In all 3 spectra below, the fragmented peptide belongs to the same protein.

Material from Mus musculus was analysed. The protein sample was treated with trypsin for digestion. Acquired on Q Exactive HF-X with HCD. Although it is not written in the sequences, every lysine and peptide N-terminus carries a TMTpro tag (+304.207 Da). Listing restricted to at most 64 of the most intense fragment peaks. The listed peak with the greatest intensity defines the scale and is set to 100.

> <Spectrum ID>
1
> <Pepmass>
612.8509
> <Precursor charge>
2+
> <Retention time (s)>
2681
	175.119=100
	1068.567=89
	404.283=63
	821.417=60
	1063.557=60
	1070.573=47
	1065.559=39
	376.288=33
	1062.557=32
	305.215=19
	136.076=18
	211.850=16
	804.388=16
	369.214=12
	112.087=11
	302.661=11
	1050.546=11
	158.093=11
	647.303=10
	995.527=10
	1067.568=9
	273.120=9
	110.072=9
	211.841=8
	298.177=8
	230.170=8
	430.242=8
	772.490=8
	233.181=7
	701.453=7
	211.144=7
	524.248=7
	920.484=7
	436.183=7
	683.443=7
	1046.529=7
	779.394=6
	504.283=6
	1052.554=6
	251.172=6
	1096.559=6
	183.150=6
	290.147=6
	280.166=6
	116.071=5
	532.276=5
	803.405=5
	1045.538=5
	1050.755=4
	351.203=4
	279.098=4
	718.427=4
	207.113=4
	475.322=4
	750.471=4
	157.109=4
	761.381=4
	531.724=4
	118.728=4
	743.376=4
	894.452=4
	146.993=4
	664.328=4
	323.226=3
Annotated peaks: y1 (175.119) | y2 (290.147) | y4 (524.248) | y7 (821.417) | b1 (404.283) | b4 (701.453) | b5 (772.490) | y1-H2O (157.109) | y1-NH3 (158.093) | y2-NH3 (273.120) | y3-NH3 (436.183) | y7-H2O (803.405) | y7-NH3 (804.388) | b4-H2O (683.443) | a1 (376.288) | PLS-H2O internal (280.166) | PLS internal (298.177) | PLSA internal (369.214) | PLSAY internal (532.276) | PLSAYD internal (647.303) | imm(R-NH3) (112.087) | imm(Y) (136.076) | intact tag (305.215)
Possible identities:
#1 VPLSAYDR (firm)

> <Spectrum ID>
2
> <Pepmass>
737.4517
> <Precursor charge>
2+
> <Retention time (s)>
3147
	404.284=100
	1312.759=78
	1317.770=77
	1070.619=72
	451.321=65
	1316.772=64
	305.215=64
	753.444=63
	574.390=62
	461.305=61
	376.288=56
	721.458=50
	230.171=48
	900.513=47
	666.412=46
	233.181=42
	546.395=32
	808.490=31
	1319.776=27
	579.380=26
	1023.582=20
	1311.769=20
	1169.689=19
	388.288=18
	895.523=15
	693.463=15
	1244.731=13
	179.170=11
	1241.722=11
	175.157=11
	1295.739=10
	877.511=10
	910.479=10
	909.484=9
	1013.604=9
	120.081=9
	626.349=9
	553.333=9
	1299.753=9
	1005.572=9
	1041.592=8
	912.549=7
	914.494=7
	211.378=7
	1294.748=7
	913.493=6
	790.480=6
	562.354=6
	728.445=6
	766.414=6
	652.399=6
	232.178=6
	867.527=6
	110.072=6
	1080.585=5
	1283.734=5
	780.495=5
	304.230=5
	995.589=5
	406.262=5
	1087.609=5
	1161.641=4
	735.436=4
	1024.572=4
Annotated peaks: y1 (451.321) | y2 (579.380) | y3 (666.412) | y4 (753.444) | y5 (900.513) | y6 (1013.604) | y7 (1070.619) | b1 (404.284) | b2 (461.305) | b3 (574.390) | b4 (721.458) | b5 (808.490) | b6 (895.523) | b7 (1023.582) | y2-NH3 (562.354) | y4-H2O (735.436) | y6-H2O (995.589) | b5-H2O (790.480) | b6-H2O (877.511) | b7-H2O (1005.572) | a1 (376.288) | a3 (546.395) | a4 (693.463) | a5 (780.495) | a6 (867.527) | p-H2O^2+ (728.445) | imm(F) (120.081) | intact tag (305.215)
Possible identities:
#1 VGLFSSQK (firm)

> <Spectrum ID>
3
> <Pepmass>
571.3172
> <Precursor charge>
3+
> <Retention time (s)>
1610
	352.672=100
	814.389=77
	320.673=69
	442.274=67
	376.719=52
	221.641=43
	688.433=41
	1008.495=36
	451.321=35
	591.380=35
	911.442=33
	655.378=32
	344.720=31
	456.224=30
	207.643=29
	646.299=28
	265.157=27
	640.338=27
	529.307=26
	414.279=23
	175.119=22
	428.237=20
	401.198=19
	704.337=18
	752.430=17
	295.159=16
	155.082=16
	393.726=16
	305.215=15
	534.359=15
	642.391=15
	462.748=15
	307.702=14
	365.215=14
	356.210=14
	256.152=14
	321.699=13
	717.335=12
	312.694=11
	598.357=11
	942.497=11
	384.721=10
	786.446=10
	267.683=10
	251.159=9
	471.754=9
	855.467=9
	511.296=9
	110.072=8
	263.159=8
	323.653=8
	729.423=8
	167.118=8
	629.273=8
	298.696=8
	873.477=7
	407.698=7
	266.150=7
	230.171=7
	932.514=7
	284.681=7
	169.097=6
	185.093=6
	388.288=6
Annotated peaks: y1 (451.321) | y2 (598.357) | y3 (655.378) | y4 (752.430) | y4^2+ (376.719) | b1 (442.274) | b1^2+ (221.641) | b2 (529.307) | b2^2+ (265.157) | b3 (642.391) | b3^2+ (321.699) | b4 (729.423) | b4^2+ (365.215) | b5 (786.446) | b5^2+ (393.726) | b6 (873.477) | y2-CH4SO (534.359) | y3-CH4SO (591.380) | y4-CH4SO (688.433) | y4-CH4SO^2+ (344.720) | b2-H2O (511.296) | b2-H2O^2+ (256.152) | b3-H2O^2+ (312.694) | b4-H2O^2+ (356.210) | b5-H2O^2+ (384.721) | b6-H2O (855.467) | b6-H2O^2+ (428.237) | b7-H2O (942.497) | b7-H2O^2+ (471.754) | a1 (414.279) | imm(H) (110.072) | intact tag (305.215)
Possible identities:
#1 HSLSGSSPGM[Oxidation]K (firm)
Apparently also in the isolation window: HM[Oxidation]DPPPAPMQDR (3+, m/z 571.28): y1 (175.119) | y5 (646.299) | b3 (704.337) | y6 (717.335) | y7 (814.389) | y8 (911.442) | y9 (1008.495)

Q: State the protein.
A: Serine/arginine repetitive matrix protein 2 (Srrm2, Q8BTI8).